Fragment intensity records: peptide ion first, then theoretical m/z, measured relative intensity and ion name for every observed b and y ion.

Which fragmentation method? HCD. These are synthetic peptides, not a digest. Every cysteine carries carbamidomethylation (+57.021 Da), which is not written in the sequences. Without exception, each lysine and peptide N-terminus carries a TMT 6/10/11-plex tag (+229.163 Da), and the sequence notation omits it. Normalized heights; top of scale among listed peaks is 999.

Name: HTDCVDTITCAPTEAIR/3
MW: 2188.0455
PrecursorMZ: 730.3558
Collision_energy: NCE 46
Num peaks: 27
175.119 470 y1
184.118 70 b1^2+
234.642 50 b2^2+
288.203 50 y2
292.156 440 b3^2+
343.695 10 y6^2+
359.240 200 y3
367.229 480 b1
372.171 440 b4^2+
421.705 30 b5^2+
468.277 150 b2
479.219 150 b6^2+
488.283 80 y4
529.742 10 b7^2+
566.295 10 y10^2+
583.304 999 b3
589.330 120 y5
686.383 410 y6
743.334 410 b4
757.420 190 y7
842.403 70 b5
917.451 140 y8
957.430 250 b6
1018.499 150 y9
1058.477 30 b7
1131.583 20 y10
1232.630 10 y11

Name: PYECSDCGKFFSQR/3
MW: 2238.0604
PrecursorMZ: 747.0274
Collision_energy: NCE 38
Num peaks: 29
175.119 823 y1
303.178 118 y2
327.223 20 b1
390.210 176 y3
490.286 294 b2
521.306 39 y6^2+
537.278 157 y4
549.817 98 y7^2+
619.329 392 b3
629.832 999 y8^2+
684.346 196 y5
687.345 59 y9^2+
730.861 59 y10^2+
778.368 255 b9^2+
779.360 196 b4
810.877 176 y11^2+
851.902 157 b10^2+
866.392 78 b5
875.398 78 y12^2+
925.436 78 b11^2+
956.930 78 y13^2+
968.952 78 b12^2+
981.419 392 b6
1032.982 215 b13^2+
1098.626 59 y7
1141.449 39 b7
1258.656 78 y8
1460.715 39 y10
1620.746 39 y11

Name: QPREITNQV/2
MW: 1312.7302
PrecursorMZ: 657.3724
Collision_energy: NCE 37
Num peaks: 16
118.086 40 y1
246.145 130 y2
358.229 999 b1
360.188 50 y3
370.716 260 b4^2+
427.258 90 b5^2+
455.282 50 b2
461.235 30 y4
477.782 140 b6^2+
534.804 589 b7^2+
598.833 849 b8^2+
740.425 90 b4
853.509 70 b5
954.557 90 b6
956.516 739 y8
1068.600 260 b7

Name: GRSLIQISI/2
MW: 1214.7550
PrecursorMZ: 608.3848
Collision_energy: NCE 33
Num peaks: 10
132.102 74 y1
219.134 333 y2
332.218 37 y3
378.750 111 b5^2+
442.779 999 b6^2+
499.321 592 b7^2+
542.837 629 b8^2+
756.493 74 b5
884.552 185 b6
997.636 74 b7